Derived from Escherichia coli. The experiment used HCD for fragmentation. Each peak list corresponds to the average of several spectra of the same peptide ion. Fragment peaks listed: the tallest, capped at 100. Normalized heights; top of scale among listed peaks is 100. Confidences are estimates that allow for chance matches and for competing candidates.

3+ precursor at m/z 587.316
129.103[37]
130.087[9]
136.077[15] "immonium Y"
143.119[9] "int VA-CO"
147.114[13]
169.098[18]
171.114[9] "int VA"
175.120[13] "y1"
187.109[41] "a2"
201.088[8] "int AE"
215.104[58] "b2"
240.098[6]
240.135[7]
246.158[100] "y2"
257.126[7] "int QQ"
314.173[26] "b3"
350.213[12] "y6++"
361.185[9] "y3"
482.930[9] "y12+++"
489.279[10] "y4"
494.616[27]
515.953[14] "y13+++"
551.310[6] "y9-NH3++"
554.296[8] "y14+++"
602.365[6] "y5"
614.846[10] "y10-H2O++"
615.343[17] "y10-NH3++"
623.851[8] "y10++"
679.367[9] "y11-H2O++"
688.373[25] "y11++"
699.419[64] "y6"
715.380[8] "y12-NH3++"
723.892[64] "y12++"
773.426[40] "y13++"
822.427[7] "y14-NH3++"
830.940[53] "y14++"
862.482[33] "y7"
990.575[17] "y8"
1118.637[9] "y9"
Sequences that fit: {"VDVAEQQKYPLKDAR": 0.99}
PTMs: none
Theoretical neutral mass: 1758.9264 Da
Explained intensity: 86%
Order not shown by the fragments: none